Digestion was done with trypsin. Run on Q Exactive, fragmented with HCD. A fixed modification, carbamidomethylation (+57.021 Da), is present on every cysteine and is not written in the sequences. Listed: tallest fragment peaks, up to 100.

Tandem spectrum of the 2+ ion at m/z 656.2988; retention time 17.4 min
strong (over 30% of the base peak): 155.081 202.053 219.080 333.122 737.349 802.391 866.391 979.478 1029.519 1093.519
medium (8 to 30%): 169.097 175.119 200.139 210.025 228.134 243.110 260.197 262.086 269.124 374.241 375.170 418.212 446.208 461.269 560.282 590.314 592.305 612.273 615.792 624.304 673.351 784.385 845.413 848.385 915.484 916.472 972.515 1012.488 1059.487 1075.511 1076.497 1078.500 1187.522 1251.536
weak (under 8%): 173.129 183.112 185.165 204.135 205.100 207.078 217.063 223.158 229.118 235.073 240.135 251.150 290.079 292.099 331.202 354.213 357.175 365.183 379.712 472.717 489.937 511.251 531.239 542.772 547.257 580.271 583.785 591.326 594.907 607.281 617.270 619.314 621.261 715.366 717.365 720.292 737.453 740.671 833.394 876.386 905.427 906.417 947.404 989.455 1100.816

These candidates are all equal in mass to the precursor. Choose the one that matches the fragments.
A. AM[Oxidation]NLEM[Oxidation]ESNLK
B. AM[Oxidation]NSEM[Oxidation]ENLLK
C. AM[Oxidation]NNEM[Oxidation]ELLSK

(A)

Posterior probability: 0.99
Fragment assignments: {"b2-CH4SO": 155.081, "internal NL-CO": 200.139, "b2": 219.080, "internal NL": 228.134, "y2": 260.197, "internal M[Oxidation]N": 262.086, "b3-CH4SO": 269.124, "b3": 333.122, "internal NLE": 357.175, "y3": 374.241, "internal M[Oxidation]NL": 375.170, "a4": 418.212, "b4": 446.208, "y4": 461.269, "b5-CH4SO": 511.251, "y9(2+)": 547.257, "y5": 590.314, "y10-NH3(2+)": 612.273, "parent-CH4SO(2+)": 624.304, "y6-CH4SO": 673.351, "y6": 737.349, "y7-CH4SO": 802.391, "y7-H2O": 848.385, "y7": 866.391, "y8-CH4SO": 915.484, "y8": 979.478, "y9-CH4SO": 1029.519, "y9-H2O": 1075.511, "y9-NH3": 1076.497, "y9": 1093.519}